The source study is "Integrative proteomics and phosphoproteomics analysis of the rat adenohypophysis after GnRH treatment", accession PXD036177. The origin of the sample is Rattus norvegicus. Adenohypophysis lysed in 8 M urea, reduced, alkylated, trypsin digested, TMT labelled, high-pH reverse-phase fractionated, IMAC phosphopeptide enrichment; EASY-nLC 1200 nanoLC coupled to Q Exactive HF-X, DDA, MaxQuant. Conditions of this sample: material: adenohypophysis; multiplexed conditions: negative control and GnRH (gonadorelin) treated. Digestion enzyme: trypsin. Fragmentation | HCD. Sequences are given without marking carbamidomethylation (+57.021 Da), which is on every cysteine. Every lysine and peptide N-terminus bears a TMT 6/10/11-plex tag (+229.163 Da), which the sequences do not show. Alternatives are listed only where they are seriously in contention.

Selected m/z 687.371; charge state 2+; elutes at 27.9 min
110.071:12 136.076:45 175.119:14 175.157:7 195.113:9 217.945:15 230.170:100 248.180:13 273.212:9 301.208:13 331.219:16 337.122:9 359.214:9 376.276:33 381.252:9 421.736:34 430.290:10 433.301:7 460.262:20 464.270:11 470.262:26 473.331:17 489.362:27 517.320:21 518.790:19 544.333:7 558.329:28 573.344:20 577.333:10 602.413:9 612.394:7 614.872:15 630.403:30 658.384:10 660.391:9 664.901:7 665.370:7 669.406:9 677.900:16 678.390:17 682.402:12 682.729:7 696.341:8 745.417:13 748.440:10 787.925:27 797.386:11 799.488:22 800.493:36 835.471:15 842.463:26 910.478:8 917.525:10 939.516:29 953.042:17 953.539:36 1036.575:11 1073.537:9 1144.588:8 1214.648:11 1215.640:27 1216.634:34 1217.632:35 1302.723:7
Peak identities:
376.276 y1
696.341 y3
797.386 y4
910.478 y5
1073.537 y6
301.208 b1
464.270 b2
660.391 b4-H2O
273.212 a1
136.076 Imm-Y
230.170 whole tag
Best match: AYLTCCK (confidence 99%)
Modified residues: only the fixed ones
Molecular formula: C54[13C]8H102N12[15N]2O16S2
Explained intensity: 23%
Cleavages seen: 5 of 6
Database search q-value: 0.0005
Neutral mass: 1372.727 Da
Order not fixed by the main ion series: none